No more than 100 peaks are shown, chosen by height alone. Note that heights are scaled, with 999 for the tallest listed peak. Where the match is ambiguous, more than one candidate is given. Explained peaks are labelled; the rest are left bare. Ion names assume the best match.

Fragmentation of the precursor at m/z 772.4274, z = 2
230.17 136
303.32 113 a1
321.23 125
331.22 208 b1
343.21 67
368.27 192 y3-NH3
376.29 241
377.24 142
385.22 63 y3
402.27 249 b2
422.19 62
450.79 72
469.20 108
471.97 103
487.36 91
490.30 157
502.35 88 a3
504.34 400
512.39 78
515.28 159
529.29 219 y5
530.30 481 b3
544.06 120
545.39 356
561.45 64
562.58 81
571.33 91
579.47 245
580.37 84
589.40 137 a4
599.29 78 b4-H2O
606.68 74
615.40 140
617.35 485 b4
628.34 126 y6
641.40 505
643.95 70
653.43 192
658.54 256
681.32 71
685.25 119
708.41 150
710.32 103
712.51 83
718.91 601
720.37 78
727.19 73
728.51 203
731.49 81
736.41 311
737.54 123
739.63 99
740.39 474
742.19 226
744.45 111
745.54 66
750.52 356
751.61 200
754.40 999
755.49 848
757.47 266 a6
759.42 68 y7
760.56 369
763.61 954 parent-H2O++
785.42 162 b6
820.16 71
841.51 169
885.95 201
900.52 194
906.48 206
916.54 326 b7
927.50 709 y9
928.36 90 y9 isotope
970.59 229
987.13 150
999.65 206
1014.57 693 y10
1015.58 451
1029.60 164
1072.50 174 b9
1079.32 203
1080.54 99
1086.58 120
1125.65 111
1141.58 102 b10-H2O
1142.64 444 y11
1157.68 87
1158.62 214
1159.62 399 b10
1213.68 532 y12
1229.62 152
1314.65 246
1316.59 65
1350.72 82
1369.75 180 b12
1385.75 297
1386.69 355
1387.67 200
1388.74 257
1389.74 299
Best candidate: [TMT6plex]-TAQSPAMVGSPIR - 99%
Modified residues: a TMT 6/10/11-plex tag on the N-terminus
Formula: C63[13C]4H115N18[15N]O20S
Theoretical neutral mass: 1542.8391 Da
Precursor mass error: +0.7 ppm
Share of listed intensity explained: 34%
Backbone bonds with an ion: 10 of 12
Protein match: Transcription initiation factor TFIID subunit 3 (TAF3, Q5VWG9)

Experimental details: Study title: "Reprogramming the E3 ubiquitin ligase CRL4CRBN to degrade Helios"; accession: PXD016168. The sample material stems from Homo sapiens. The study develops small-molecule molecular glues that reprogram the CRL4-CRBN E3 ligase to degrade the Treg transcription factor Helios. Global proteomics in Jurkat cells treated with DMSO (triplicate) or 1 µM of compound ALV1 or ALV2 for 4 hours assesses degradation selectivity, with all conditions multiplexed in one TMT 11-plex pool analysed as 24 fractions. Sample conditions: run type: fraction series; strain: Jurkat; material: cells; health: T-cell acute lymphoblastic leukemia cell line; time: 4 hours; tmt channels: vehicle (DMSO) x3, ALV1 1 µM, ALV2 1 µM; fraction: 7. Peptides were generated by digestion with trypsin. These are CID spectra acquired on Orbitrap Fusion Lumos. Expect fragment mass errors of up to 0.5 m/z.